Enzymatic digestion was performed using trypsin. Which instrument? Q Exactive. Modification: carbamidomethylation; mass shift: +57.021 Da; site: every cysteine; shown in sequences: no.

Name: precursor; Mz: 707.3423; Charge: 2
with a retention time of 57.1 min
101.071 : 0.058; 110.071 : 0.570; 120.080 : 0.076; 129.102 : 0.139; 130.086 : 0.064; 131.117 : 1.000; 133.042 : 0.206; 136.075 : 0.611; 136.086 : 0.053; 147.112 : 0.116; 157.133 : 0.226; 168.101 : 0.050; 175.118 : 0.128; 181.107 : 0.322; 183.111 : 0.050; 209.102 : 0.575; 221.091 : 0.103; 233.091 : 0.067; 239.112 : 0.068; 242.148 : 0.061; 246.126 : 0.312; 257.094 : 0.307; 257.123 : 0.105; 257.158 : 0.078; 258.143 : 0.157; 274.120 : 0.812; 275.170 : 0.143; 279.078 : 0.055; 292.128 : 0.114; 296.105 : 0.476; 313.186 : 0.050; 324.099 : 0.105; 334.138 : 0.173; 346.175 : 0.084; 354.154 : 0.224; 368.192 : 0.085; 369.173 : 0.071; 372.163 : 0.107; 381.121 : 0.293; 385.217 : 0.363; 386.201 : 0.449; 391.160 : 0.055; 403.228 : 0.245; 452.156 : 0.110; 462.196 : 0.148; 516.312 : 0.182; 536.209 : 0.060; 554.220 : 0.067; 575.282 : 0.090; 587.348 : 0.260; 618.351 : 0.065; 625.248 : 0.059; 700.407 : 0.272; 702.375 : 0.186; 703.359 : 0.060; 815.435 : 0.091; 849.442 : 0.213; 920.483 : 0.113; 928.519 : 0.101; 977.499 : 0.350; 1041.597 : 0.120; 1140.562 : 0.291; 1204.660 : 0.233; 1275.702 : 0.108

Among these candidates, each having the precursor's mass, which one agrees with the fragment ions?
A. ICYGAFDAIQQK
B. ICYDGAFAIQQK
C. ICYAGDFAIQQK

Result: A, ICYGAFDAIQQK. Matched b and y ions: 11 for A, 8 for B and 9 for C.

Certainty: very strong, 99%
Peak annotations: immonium Q at 101.07, immonium F at 120.08, y1-H2O at 129.10, y1-NH3 at 130.09, immonium C(cam) at 133.04, immonium Y at 136.08, y1 at 147.11, a2 at 246.13, y2-H2O at 257.16, y2-NH3 at 258.14, b2 at 274.12, y2 at 275.17, YGA internal at 292.13, AIQ internal at 313.19, AFD internal at 334.14, CYG internal at 381.12, y3-H2O at 385.22, y3-NH3 at 386.20, GAFD internal at 391.16, y3 at 403.23, CYGA internal at 452.16, y4 at 516.31, y5 at 587.35, y6 at 702.38, y7 at 849.44, y8 at 920.48, y9 at 977.50, y10 at 1140.56